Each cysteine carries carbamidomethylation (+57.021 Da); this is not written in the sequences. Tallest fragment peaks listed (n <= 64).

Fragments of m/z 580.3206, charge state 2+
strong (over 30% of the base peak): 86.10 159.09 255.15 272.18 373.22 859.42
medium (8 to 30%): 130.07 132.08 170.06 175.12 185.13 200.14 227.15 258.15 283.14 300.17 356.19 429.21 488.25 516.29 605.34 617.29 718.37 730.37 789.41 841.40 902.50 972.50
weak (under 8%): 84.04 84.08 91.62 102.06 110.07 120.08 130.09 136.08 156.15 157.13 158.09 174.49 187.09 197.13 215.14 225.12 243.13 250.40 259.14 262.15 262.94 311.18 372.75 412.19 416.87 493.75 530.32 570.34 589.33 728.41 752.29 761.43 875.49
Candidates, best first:
- SGIIAEVVESR (confident)
Modifications: none | Explained intensity: 20% | Bond coverage: 6 of 10 | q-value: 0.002 | Neutral mass: 1158.627 Da | Order not shown by the fragments: S1-I3, V7-E9
Fragment assignments:
175.12 → y1
262.15 → y2
589.33 → y5
718.37 → y6
789.41 → y7
902.50 → y8
258.15 → b3
158.09 → y1-NH3
84.04 → imm E-H2O
86.10 → imm L/I
102.06 → imm E
Likely interfering peptide: WLEIEDPTR [z=2] - b2 300.17, y3 373.22, b3 429.21, y4 488.25, y5 617.29, y6 730.37, y7 859.42, y8 972.50

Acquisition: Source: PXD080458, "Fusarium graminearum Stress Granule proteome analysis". The analysed material came from Fusarium graminearum. Enzyme: trypsin. For these measurements the instrument was Q Exactive.